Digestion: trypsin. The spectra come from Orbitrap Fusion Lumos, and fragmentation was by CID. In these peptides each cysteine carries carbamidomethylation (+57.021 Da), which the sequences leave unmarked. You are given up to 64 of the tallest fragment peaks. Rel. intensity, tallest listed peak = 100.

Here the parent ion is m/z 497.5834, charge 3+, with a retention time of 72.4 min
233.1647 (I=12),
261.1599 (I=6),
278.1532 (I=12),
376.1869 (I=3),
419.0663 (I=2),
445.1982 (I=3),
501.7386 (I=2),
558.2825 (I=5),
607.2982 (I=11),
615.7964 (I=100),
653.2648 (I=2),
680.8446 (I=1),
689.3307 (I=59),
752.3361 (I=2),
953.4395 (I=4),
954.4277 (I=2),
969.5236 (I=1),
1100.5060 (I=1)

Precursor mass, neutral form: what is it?
Applying (m/z − 1.00728) × 3 yields 1489.728 Da.

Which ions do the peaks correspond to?
  615.80 y10²⁺
  689.33 y11²⁺
  233.16 a2
  278.15 y2
  607.30 b10²⁺
  261.16 b2
  558.28 y9²⁺
  445.20 y7²⁺
  376.19 b3
  752.34 y6
  501.74 y8²⁺
  653.26 y5
  969.52 b8

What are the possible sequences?
IFDLLHVMEDMK [very strong]